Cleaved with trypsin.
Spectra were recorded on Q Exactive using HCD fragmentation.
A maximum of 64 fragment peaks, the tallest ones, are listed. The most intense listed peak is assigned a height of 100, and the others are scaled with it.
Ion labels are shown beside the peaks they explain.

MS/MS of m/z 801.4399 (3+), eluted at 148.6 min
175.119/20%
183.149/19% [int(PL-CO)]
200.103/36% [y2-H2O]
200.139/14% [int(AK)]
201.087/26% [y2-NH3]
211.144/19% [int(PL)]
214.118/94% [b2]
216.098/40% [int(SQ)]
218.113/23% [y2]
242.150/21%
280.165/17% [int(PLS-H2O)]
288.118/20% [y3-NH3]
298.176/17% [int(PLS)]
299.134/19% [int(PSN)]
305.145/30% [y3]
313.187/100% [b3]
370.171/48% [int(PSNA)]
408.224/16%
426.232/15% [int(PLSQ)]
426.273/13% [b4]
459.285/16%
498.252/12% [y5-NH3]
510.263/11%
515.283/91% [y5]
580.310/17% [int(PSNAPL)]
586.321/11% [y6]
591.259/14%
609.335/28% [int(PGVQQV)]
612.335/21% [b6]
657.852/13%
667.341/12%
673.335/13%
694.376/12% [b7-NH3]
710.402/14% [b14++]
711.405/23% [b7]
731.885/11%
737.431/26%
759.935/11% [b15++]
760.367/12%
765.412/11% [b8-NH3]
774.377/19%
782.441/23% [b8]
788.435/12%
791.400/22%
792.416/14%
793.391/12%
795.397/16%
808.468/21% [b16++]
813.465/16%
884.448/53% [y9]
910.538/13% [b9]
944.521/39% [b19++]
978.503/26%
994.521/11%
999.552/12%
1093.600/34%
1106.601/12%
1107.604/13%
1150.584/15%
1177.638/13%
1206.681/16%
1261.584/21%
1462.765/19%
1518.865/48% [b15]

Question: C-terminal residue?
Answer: The residue is alanine (A).

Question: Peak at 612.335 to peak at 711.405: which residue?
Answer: They sit 99.070 apart, and that matches valine (V) (residue mass 99.068).

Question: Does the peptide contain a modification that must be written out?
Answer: No.

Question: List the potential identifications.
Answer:
#1 VNVIGEVAKPGVQQVPSNAPLSQA (99%)